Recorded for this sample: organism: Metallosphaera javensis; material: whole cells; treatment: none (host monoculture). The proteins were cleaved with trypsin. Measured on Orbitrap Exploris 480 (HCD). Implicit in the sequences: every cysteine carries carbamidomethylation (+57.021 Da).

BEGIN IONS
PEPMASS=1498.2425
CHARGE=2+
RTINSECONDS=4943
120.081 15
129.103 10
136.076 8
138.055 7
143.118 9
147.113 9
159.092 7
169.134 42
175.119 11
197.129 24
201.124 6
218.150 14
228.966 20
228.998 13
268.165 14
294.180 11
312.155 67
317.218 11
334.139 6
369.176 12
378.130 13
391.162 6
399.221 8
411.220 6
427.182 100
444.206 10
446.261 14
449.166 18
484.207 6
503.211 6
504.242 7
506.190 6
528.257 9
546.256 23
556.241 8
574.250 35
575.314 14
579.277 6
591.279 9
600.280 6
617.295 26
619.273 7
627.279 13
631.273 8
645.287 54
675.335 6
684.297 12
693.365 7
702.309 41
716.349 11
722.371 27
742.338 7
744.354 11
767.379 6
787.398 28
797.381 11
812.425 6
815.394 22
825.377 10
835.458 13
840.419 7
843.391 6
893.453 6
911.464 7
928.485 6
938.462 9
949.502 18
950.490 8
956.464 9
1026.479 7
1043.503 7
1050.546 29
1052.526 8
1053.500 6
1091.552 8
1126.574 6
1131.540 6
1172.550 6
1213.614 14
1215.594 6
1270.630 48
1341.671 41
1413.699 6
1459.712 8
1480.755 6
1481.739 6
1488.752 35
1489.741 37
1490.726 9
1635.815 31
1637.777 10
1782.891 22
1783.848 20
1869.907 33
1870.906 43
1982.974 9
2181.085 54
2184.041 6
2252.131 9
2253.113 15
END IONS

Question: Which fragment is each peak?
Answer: PVDD internal 427.182, PVD internal 312.155, PVDDFA internal 645.287, y19 2181.085, y11 1270.630, y16 M+1 1870.906, y12 1341.671, precursor-NH3(2+) 1489.741, PVDDF internal 574.250, y13 1488.752, y16 1869.907, y14 1635.815, y9 1050.546, a8 787.398, y6 722.371, b17 1782.891, b8 815.394, y8 949.502, DDFA internal 449.166, immonium F 120.081, y4 446.261, y2 218.150, b12 1213.614, b3 268.165, y7 835.458, DDF internal 378.130, b7 744.354, b8-H2O 797.381, y3 317.218, y1-H2O 129.103, y20 2252.131, a2 143.118, y1 147.113, y17 1982.974, PTLS internal 399.221, immonium Y 136.076, PTLSFF internal 693.365, NLFE internal 504.242, b6-H2O 579.277, y2-NH3 201.124, DFA internal 334.139, b11 1126.574

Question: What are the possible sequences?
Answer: GIPVDDFAPTLSFFFAGYTNLFEEVAK (confidence 0.99)

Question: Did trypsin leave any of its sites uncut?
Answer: No.

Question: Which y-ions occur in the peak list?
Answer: y1, y2, y3, y4, y6, y7, y8, y9, y11, y12, y13, y14, y16, y17, y19 and y20.

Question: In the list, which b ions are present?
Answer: b3, b7, b8, b11, b12 and b17.

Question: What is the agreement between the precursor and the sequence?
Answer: Error +0.4 ppm vs. calculated m/z 1498.2418.